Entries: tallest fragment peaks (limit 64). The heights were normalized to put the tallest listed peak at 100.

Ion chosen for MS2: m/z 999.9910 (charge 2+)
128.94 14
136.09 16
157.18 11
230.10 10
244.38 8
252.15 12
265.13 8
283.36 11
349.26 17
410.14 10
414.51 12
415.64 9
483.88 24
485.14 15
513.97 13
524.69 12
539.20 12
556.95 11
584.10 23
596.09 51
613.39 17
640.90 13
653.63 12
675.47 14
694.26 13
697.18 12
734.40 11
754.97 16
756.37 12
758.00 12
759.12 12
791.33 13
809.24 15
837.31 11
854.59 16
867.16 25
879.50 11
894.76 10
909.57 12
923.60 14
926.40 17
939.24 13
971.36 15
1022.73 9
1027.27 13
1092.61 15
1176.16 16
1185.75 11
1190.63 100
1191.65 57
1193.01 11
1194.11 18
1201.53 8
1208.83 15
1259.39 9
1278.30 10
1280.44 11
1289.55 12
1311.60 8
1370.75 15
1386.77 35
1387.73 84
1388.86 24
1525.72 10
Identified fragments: 1190.63 is y(10); 596.09 is y(10)^2; 1289.55 is y(11); 1386.77 is y(12); 758.00 is y(13)^2; 265.13 is b(2); 485.14 is b(4); 613.39 is b(5); 157.18 is y(1)-H2O; 410.14 is b(3)-H2O; 791.33 is b(7)-H2O or y(6)-H2O; 809.24 is y(6) or b(7); 1191.65 is y(10) M+1
Assignment: YTYGQPVPGQVFVEVC(cam)R 90%
PTMs: carbamidomethylation on C16 | Chemical formula: C91H135N23O26S | Monoisotopic mass: 1997.9669 Da | Bonds covered: 5 of 16 | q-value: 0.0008 | From protein: Pregnancy zone protein isoform X5 (a2m3a, A0A8M6YXV1) | Location: 271-287 | Observed mass: 1997.967 Da

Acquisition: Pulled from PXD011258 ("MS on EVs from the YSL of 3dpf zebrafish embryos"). Species sampled: Danio rerio. Sample conditions: material: extracellular vesicles. Digested with trypsin. Instrument = LTQ Orbitrap; fragmentation = HCD. Fragment masses are of low resolution, good to about 0.5 m/z.